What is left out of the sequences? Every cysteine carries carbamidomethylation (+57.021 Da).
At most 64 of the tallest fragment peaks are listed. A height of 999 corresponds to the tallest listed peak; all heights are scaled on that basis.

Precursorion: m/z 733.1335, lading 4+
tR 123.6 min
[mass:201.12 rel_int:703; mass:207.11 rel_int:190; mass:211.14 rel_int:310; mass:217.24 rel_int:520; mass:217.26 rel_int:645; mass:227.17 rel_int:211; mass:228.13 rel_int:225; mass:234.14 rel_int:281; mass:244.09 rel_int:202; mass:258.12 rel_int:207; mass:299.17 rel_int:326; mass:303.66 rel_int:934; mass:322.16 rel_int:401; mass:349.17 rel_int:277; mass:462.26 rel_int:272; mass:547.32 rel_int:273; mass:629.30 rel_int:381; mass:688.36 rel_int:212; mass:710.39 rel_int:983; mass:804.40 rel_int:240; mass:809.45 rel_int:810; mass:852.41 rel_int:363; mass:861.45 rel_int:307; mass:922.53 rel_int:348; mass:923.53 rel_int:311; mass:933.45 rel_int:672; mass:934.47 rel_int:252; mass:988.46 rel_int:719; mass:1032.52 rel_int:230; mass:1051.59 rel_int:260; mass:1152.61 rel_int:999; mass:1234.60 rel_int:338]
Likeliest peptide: KEVKPEKIYDTFLEYLENEVLDSK
Estimated confidence: 0.90
Mods: none | Chemical formula: C134H209N29O44 | Theoretical neutral mass: 2928.5008 Da | Precursor error: +1.4 ppm | Cleavages seen: 6 of 23 | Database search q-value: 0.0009 | Source protein: Knr4/Smi1-like domain-containing protein (SMU_685, Q8DV31)
Fragment annotation: 234.14 -> y2; 349.17 -> y3; 462.26 -> y4; 804.40 -> y7; 933.45 -> y8; 934.47 -> y23 3+

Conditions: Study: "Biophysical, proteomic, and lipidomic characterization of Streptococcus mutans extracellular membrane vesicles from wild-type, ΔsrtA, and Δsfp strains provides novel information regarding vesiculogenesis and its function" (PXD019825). The sample analysed here came from Streptococcus mutans serotype C. Conditions of this sample: material: cytoplasmic membrane; medium: Terleckyj defined medium; genotype: wild type. Proteolysis: trypsin. Data were collected on Q Exactive HF.